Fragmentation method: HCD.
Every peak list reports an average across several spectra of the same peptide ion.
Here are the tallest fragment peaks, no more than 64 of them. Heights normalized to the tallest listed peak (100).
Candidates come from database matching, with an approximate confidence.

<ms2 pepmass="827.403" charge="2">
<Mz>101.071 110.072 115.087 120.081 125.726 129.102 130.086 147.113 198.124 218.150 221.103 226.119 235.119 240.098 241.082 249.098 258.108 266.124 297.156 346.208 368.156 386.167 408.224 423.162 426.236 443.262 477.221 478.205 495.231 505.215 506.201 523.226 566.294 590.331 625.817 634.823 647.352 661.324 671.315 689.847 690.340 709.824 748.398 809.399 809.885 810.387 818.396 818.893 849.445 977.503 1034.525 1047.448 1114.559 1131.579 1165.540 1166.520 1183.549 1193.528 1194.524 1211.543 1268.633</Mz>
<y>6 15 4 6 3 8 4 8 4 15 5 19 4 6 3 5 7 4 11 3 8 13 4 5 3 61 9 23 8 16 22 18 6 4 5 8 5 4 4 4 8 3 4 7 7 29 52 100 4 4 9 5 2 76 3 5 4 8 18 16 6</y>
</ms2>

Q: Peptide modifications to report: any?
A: No modification to report.

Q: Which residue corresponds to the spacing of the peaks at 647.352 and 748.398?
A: Spacing 101.046 -> threonine (T), residue mass 101.048.

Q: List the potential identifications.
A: QEQHPGGATTGFPQAK (near certain)

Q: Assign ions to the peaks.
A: 147.113 [y1], 218.150 [y2], 346.208 [y3], 443.262 [y4], 590.331 [y5], 647.352 [y6], 748.398 [y7], 849.445 [y8], 977.503 [y10], 1034.525 [y11], 1131.579 [y12], 566.294 [y12++], 1268.633 [y13], 634.823 [y13++], 258.108 [b2], 386.167 [b3], 523.226 [b4], 1211.543 [b12], 129.102 [y1-H2O], 130.086 [y1-NH3], 426.236 [y4-NH3], 1114.559 [y12-NH3], 625.817 [y13-H2O++], 689.847 [y14-H2O++], 690.340 [y14-NH3++], 240.098 [b2-H2O], 241.082 [b2-NH3], 368.156 [b3-H2O], 505.215 [b4-H2O], 506.201 [b4-NH3], 1047.448 [b11-NH3], 1193.528 [b12-H2O], 1194.524 [b12-NH3], 709.824 [b14-H2O++], 101.071 [a1], 495.231 [a4], 1183.549 [a12], 818.396 [precursor-H2O++], 818.893 [precursor-NH3++], 198.124 [int. PQ-CO], 226.119 [int. PQ], 235.119 [int. HP], 266.124 [int. QH], 297.156 [int. PQA], 110.072 [imm(H)], 120.081 [imm(F)]

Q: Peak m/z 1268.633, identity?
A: m/z 1268.633 is labelled y13, which refers to the last 13 residues (HPGGATTGFPQAK), charge 1+.

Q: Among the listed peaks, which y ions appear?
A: y1, y2, y3, y4, y5, y6, y7, y8, y10, y11, y12 and y13.